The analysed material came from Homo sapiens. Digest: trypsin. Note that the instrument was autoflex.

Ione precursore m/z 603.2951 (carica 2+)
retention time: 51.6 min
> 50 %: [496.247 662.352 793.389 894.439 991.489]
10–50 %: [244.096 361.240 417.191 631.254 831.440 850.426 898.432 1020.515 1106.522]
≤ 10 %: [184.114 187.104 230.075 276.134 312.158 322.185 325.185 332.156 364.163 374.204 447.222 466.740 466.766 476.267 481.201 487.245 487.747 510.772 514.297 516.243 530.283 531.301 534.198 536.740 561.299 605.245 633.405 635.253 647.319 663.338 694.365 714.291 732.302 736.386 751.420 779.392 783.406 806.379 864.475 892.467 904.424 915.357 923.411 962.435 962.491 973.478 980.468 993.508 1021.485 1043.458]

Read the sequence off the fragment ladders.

The precursor's neutral mass is 1204.576 Da, given m/z 603.2951 and charge 2+.

y ions read from the C-terminal end; the starting point is water plus a proton (19.018):
y? 361.240: +342.222 = unidentified residues
y? 476.267: +115.027 = D
y? 662.352: +186.085 = W
y? 793.389: +131.037 = M
y? 894.439: +101.050 = T
y? 991.489: +97.050 = P
y? 1106.522: +115.033 = D
The last y ion falls 99.06 short of MH+, which corresponds to V

What the steps support is VDPTMWD[gap 342.222]; they leave the rest open.

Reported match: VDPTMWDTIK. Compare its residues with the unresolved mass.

TIK weighs 342.227, for the gap of 342.222.
Total: 1204.580 Da calculated, 1204.576 Da from the precursor.

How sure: confident, 99%
Annotation:
361.240: y3+ +TIK
476.267: y4+ +D
662.352: y5+ +W
793.389: y6+ +M
894.439: y7+ +T
991.489: y8+ +P
496.247: y8++
1106.522: y9+ +D
312.158: b3+ +VDP
973.478: y8-H2O+
487.245: y8-H2O++
187.104: a2+
516.243: int(WDTI)
534.198: int(TMWD)
631.254: int(PTMWD)
732.302: int(PTMWDT)
487.747: y8-H2O++ isotope